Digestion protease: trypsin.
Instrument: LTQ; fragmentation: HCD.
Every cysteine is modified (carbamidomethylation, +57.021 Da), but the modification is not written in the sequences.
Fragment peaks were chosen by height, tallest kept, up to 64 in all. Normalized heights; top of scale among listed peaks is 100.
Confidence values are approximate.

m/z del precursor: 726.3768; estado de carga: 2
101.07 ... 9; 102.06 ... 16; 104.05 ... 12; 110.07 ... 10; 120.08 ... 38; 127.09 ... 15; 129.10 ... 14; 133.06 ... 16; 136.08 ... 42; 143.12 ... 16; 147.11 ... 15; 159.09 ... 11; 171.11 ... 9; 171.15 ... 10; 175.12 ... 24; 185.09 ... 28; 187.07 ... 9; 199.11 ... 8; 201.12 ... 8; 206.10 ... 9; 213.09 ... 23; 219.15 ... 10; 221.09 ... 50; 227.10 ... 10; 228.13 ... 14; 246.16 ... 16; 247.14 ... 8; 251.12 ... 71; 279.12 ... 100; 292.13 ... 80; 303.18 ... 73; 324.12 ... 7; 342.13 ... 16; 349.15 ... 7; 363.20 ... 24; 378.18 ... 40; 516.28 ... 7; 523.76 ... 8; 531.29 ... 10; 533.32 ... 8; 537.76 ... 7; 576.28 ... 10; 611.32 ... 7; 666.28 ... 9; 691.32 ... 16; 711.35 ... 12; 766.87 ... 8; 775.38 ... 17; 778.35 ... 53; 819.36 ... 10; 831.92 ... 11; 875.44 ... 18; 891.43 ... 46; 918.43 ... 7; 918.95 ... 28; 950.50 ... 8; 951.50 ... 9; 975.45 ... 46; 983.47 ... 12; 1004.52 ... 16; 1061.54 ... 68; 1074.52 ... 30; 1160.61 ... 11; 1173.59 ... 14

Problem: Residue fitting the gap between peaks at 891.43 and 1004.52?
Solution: The gap comes to 113.09. The residue that fits is leucine or isoleucine (L/I), residue mass 113.08.

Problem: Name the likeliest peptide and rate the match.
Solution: YGAVGLLSCGVEAR
Assignment confidence: 0.90

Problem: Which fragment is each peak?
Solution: 175.12 -> y1 | 246.16 -> y2 | 531.29 -> y5 | 691.32 -> y6 | 778.35 -> y7 | 891.43 -> y8 | 1004.52 -> y9 | 1061.54 -> y10 | 1160.61 -> y11 | 221.09 -> b2 | 292.13 -> b3 | 228.13 -> internal-GAV | 102.06 -> imm E | 136.08 -> imm Y

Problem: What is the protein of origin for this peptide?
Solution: 4-coumarate--CoA ligase-like 8 (4CLL8, Q84P26), residues 370 to 383; the same sequence is also encoded elsewhere (other genes: 5).